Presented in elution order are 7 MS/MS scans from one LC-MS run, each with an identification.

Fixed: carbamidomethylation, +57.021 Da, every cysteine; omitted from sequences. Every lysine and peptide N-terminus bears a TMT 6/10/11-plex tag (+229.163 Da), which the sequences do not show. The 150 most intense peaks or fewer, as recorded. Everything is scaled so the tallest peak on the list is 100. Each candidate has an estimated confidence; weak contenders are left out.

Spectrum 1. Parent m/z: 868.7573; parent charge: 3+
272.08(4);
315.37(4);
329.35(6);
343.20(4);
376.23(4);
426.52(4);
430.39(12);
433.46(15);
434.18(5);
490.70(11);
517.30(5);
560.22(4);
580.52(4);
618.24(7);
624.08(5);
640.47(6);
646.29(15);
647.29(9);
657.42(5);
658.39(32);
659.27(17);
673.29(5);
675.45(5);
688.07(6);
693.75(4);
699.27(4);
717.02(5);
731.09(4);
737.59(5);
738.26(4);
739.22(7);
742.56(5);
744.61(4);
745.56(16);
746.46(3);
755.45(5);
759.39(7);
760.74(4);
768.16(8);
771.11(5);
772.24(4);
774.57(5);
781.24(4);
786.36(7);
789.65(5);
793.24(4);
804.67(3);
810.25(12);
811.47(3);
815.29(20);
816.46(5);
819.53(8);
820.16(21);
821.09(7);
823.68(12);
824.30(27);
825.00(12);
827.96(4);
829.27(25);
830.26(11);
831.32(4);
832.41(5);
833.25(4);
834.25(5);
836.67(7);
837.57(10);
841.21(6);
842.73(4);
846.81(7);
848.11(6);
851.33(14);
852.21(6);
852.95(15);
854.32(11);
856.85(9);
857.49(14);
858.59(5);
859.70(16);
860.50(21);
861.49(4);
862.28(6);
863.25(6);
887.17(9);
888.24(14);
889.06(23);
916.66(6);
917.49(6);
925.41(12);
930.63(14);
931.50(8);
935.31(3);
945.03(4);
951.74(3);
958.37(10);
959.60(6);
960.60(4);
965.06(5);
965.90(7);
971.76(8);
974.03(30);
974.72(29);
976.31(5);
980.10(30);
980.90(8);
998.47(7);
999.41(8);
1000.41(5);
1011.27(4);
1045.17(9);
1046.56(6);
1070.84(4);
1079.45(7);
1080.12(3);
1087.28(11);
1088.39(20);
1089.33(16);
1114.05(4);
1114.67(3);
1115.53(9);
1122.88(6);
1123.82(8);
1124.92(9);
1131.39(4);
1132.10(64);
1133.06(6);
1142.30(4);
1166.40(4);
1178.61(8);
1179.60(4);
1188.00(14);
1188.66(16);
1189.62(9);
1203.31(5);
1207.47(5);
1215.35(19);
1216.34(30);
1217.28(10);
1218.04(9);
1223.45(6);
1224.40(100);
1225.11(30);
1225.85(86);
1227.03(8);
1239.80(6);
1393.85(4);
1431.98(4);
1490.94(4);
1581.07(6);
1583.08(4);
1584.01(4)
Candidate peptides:
- LSSEVSGSGSGNFGEEGNPQGK with a sodium ion in place of a proton (+21.982 Da) (unlocalised) (confidence 90%)
Source protein: Insulin receptor substrate 4 (IRS4, O14654)
Labelled peaks: y4 (658.39) | b18^2+ (974.03) | y18^2+ (980.10) | y6 (829.27) | y20^2+ (1088.39) | y4 13C (659.27) | b5 (745.56) | b4 or b12^2+ (646.29) | y2 (433.46) | y17^2+ (930.63) | b16^2+ (888.24) | b2 (430.39) | y6 13C (830.26) | y7^2+ (490.70) | b8-H2O (958.37) | y16^2+ (887.17) | b8 (976.31) | b3 (517.30) | b6 (832.41) | y1 (376.23) | y9 (1166.40) | b1 (343.20) | b5 13C (746.46)

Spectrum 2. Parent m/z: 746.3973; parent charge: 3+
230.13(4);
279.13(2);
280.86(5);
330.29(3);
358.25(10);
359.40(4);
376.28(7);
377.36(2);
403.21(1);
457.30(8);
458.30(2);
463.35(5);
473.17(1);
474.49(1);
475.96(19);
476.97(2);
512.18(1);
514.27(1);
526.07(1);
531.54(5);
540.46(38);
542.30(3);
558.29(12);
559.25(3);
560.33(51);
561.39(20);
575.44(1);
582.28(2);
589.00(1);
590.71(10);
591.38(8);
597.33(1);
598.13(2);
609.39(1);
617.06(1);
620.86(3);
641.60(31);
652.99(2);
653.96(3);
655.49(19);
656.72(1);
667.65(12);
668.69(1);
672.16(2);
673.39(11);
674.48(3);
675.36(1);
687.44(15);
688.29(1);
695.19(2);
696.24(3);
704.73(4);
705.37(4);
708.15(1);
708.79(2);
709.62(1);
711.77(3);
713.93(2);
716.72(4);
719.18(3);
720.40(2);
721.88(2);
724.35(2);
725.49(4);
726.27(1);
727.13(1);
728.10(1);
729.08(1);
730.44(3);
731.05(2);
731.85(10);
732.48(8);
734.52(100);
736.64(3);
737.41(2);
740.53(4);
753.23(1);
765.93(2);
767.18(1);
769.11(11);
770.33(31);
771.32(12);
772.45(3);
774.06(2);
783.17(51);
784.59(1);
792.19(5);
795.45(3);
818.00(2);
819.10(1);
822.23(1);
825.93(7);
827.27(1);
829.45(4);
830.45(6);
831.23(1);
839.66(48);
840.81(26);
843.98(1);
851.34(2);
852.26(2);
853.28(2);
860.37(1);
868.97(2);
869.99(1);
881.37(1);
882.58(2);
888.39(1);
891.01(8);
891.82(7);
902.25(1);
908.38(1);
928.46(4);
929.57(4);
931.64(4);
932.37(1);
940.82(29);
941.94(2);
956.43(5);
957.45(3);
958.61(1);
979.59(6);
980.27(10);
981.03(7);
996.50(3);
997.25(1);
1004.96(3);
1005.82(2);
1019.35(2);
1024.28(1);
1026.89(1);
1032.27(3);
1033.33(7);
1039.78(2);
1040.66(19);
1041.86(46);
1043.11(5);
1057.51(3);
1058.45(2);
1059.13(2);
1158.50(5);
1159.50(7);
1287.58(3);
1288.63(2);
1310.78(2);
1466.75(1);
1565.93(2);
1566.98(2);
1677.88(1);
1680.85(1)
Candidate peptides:
- QVTPDGESDEVGVIPSK + a sodium ion in place of a proton (+21.982 Da) (site open) (confidence 90%)
Source protein: Disks large homolog 1 (DLG1, Q12959)
Labelled peaks: y12^2+ (734.52) | y3 (560.33) | b13^2+ (783.17) | b14^2+ (839.66) | y10^2+ (641.60) | b5 (770.33) | y16^2+ (940.82) | y3 13C (561.39) | y8-NH3 (1040.66) | b3 (558.29) | b5 13C (771.32) | y4 (673.39) | b1 (358.25) | b9^2+ (590.71) | b2 (457.30) | y15^2+ (891.01) | y1 (376.28) | b14-H2O^2+ (830.45) | y2 (463.35) | b7 (956.43) | y6 (829.45) | b1 13C (359.40) | b3 13C (559.25) | b7 13C (957.45) | y3-H2O (542.30) | y4 13C (674.48) | a1 (330.29) | b2 13C (458.30) | y1 13C (377.36)

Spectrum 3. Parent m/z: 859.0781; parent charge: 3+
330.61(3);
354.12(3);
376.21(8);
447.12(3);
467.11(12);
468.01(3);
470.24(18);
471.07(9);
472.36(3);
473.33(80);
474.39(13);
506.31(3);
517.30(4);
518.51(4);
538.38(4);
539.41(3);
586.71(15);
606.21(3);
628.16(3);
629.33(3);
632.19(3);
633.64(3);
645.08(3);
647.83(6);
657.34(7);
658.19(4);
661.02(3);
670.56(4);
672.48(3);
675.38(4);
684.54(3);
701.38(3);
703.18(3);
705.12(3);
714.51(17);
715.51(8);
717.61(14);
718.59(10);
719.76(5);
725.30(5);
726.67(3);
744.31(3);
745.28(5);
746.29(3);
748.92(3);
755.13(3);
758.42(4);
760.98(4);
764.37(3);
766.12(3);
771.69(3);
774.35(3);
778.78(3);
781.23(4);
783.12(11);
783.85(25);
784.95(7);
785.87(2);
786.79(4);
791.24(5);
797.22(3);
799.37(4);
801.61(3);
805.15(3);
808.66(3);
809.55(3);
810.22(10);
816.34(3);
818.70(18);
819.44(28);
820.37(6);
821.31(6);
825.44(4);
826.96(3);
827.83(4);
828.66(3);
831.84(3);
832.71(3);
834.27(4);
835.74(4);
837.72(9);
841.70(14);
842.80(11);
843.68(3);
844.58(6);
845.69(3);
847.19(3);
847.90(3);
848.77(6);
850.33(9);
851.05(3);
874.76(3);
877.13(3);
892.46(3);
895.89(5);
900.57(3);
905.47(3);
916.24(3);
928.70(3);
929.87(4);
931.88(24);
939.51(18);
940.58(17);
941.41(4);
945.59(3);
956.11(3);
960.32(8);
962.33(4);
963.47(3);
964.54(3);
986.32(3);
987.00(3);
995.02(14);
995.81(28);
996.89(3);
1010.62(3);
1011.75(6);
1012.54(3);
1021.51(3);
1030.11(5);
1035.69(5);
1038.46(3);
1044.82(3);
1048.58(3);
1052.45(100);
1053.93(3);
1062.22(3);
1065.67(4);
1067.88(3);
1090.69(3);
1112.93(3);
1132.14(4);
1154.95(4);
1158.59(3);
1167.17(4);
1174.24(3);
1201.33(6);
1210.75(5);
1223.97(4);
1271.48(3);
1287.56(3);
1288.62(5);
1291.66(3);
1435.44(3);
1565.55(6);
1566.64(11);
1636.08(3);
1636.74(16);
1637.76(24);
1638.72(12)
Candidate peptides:
- DN[Deamidated]DSESDYMFMAPGAGAIPK (confidence 90%)
Calculated mass: 2574.2024 Da
Mass error: +3.9 ppm
Explained intensity: 27%
Source protein: Insulin receptor substrate 4 (IRS4, O14654)
Labelled peaks: y2 (473.33) | b17^2+ (995.81) | y8 (939.51) | y8^2+ (470.24) | b12^2+ (818.70) | y5 (714.51) | b12 (1636.74) | y3 (586.71) | b10^2+ (717.61) | y2 13C (474.39) | b12-H2O^2+ (810.22) | a6 (850.33) | y5 13C (715.51) | y1 (376.21) | y9 (1010.62) | b9 (1287.56)

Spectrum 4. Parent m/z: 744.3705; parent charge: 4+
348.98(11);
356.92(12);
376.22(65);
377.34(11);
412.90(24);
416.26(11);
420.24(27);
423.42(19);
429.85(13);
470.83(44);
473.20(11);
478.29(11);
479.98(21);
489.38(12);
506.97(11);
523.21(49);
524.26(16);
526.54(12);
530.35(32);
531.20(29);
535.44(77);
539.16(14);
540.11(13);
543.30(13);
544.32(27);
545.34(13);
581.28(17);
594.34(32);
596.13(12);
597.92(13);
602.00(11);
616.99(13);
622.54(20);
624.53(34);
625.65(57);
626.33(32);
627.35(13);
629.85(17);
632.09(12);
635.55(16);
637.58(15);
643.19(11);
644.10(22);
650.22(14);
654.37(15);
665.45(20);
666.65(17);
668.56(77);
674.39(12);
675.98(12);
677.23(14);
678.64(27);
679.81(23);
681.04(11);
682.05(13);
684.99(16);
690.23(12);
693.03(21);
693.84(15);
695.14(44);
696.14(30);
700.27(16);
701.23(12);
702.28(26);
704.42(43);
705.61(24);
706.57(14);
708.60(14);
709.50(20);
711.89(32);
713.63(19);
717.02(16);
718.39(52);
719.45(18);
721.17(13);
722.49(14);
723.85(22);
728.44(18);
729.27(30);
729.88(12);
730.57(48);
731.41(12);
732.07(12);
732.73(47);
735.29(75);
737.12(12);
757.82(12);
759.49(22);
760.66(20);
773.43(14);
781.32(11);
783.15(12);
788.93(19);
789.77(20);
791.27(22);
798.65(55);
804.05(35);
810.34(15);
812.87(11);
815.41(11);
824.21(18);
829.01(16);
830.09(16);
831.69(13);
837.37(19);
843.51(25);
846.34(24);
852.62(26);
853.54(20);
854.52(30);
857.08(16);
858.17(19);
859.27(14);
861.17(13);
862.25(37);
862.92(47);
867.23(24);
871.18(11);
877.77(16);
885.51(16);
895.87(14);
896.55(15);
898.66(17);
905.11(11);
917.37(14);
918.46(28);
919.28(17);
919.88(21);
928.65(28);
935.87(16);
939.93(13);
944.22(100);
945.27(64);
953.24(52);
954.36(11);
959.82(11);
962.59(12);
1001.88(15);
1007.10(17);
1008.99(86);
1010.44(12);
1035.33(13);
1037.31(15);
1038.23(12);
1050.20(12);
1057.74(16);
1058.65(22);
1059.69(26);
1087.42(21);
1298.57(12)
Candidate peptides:
- SVDPTQTEYQGMIEIVEEGDM[Oxidation]K as its M+1 isotope (confidence 95%)
Calculated mass: 2972.4401 Da
Explained intensity: 18%
Source protein: Cold shock domain-containing protein E1 (CSDE1, O75534)
Labelled peaks: y14^2+ (944.22) | y1 (376.22) | y12^2+ (798.65) | b11^2+ (718.39) | y6 (953.24) | y2 (523.21) | y13^2+ (862.92) | y4 (695.14) | y10^2+ (704.42) | b5 (729.27) | b8 (1087.42) | y5 (824.21) | y2 13C (524.26) | y1 13C (377.34) | y6 13C (954.36) | b2 (416.26)

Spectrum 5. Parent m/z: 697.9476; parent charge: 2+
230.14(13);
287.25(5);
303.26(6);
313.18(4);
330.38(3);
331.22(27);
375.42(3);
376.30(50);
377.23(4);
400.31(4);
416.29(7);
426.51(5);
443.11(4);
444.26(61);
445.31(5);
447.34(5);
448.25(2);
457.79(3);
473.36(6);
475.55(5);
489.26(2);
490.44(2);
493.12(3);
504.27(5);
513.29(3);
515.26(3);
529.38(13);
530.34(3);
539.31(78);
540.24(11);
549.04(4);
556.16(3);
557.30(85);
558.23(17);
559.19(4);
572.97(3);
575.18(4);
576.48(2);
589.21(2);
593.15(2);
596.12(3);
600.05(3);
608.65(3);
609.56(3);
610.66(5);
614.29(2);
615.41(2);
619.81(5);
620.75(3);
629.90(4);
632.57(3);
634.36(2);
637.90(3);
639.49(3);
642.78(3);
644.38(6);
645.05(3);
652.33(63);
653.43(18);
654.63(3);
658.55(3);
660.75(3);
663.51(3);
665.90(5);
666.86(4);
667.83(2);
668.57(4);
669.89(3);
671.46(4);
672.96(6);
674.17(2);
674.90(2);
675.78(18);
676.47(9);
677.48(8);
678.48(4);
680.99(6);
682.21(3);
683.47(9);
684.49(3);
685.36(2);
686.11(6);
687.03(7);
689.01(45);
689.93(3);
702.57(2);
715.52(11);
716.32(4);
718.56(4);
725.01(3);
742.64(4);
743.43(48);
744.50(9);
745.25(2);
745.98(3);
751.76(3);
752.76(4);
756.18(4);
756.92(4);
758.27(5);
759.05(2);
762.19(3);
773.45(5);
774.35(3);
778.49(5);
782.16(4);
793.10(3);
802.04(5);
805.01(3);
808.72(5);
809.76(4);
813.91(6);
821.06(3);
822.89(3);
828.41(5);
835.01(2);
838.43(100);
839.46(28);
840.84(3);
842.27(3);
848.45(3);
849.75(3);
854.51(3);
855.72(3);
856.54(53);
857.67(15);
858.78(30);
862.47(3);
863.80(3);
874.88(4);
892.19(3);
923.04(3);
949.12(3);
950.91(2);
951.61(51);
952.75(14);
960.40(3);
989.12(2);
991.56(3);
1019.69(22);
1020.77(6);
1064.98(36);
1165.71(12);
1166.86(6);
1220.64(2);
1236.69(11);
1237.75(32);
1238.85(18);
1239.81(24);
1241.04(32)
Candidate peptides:
- TLLWLYK (confidence 99%)
Calculated mass: 1393.8739 Da
Mass error: +4.8 ppm
Explained intensity: 56%
Source protein: Elongation factor 1-gamma (EEF1G, P26641)
Labelled peaks: y4 (838.43) | b3 (557.30) | y2 (539.31) | y3 (652.33) | b2 (444.26) | b5 (856.54) | y5 (951.61) | y1 (376.30) | b4 (743.43) | prec-H2O^2+ (689.01) | y4 13C (839.46) | b1 (331.22) | b6 (1019.69) | y3 13C (653.43) | b3 13C (558.23) | b5 13C (857.67) | y5 13C (952.75) | a3 (529.38) | y2 13C (540.24) | b4 13C (744.50) | a2 (416.29) | a1 (303.26) | b6 13C (1020.77) | b2 13C (445.31) | y1 13C (377.23) | y3-H2O (634.36)

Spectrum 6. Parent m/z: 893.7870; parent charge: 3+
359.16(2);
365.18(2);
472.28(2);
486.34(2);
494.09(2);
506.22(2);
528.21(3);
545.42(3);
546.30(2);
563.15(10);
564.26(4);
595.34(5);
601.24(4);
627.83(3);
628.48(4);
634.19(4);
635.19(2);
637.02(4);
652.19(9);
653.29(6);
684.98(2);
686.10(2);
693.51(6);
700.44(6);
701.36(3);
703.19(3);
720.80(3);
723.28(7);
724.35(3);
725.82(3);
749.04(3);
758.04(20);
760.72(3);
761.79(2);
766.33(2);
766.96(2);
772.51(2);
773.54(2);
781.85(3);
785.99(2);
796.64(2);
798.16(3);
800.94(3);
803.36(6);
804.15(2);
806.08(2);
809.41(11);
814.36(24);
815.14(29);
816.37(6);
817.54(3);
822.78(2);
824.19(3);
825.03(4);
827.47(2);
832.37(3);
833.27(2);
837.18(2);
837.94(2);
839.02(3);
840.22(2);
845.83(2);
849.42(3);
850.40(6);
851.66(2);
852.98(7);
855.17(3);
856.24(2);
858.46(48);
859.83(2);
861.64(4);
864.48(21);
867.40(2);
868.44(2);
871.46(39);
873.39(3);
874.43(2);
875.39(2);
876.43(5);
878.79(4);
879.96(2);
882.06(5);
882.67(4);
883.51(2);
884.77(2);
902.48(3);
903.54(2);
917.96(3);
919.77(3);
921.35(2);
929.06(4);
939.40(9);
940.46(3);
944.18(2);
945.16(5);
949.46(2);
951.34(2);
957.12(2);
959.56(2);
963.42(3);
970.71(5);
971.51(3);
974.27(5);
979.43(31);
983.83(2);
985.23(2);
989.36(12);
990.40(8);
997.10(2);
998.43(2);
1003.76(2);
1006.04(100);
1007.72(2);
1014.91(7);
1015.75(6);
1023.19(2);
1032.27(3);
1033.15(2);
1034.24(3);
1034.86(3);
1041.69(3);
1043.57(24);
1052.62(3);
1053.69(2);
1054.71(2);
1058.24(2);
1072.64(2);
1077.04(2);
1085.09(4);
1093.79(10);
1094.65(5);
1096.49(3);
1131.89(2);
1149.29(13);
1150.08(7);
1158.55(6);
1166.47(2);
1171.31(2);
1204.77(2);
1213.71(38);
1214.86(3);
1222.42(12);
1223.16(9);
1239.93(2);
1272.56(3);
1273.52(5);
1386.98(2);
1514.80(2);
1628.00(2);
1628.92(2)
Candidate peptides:
- EIEVDSSPSVLEILDTAGTEQFA (confidence 90%)
Calculated mass: 2678.3377 Da
Mass error: +0.5 ppm
Explained intensity: 27%
Labelled peaks: b14^2+ (871.46) | b16^2+ (979.43) | b13^2+ (814.36) | b12^2+ (758.04) | b20-H2O^2+ (1149.29) | b21^2+ (1222.42) | b7 (989.36) | b19^2+ (1093.79) | y6 (652.19) | y9 (939.40) | b7 13C (990.40) | y7 (723.28) | b4 (700.44) | y5 (595.34) | b3 (601.24) | y8 (824.19) | b4 13C (701.36) | b6 (902.48) | y9 13C (940.46) | b10 (1272.56) | y7 13C (724.35) | y9-H2O (921.35) | y3 (365.18) | b6 13C (903.54)

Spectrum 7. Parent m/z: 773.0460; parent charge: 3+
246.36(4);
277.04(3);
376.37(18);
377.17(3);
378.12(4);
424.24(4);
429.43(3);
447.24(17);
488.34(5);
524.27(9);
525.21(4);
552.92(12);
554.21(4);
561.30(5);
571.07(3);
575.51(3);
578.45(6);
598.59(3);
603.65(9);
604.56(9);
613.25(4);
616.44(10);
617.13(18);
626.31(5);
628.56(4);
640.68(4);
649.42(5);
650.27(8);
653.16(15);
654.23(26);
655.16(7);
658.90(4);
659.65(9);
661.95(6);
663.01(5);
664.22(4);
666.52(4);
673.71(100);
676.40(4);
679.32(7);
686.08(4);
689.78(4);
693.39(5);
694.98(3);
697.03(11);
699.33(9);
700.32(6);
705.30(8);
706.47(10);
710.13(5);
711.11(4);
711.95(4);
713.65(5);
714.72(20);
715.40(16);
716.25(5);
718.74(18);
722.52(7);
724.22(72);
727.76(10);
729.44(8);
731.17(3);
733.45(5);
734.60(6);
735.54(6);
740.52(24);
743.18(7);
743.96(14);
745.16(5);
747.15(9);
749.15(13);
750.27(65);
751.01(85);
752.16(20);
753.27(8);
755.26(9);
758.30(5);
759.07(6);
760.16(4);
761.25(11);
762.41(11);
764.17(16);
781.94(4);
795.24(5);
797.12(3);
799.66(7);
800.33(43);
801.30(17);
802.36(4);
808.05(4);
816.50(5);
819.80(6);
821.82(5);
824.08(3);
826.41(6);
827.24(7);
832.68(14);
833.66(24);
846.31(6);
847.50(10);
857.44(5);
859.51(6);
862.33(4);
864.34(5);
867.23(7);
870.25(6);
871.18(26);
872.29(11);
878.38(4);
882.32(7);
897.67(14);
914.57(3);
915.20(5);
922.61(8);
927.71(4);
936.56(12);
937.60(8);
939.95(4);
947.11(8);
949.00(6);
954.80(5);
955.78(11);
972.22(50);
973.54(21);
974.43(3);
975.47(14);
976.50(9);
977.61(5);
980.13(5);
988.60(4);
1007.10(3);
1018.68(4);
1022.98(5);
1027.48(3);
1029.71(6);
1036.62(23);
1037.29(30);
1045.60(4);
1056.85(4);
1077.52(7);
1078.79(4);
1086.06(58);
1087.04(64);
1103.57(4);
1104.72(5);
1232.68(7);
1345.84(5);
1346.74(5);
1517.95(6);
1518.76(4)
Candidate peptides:
- VGTDMLEEQITAFEDYVQ (confidence 90%)
Calculated mass: 2316.1034 Da
Mass error: +5.5 ppm
Explained intensity: 36%
Source protein: Elongation factor 1-beta (EEF1B2, P24534)
Labelled peaks: b10^2+ (673.71) | b11^2+ (724.22) | b12-H2O^2+ (750.27) | b17^2+ (1086.06) | y8 (972.22) | y6 (800.33) | y7 (871.18) | b16^2+ (1036.62) | b11-H2O^2+ (714.72) | b9^2+ (617.13) | y6 13C (801.30) | y5 (653.16) | b7 (975.47) | b13^2+ (832.68) | b14^2+ (897.67) | y7 13C (872.29) | b7 13C (976.50) | y4 (524.27) | a5 (705.30) | b6 (846.31) | y4 13C (525.21)

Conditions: The sample was obtained from Homo sapiens. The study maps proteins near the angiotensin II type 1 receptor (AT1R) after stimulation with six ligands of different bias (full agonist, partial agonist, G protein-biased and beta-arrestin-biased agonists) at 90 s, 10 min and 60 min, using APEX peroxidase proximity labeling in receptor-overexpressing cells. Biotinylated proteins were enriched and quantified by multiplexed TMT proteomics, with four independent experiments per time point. The sample: material: cells (streptavidin-enriched proximity-labeled proteins); genotype: doxycycline-inducible AT1R-APEX overexpression; extract: biotin-streptavidin enrichment; method: TMT multiplexed labeling, Orbitrap. Peptides were generated by digestion with trypsin. Fragmentation by CID. Fragment tolerance: 0.5 m/z.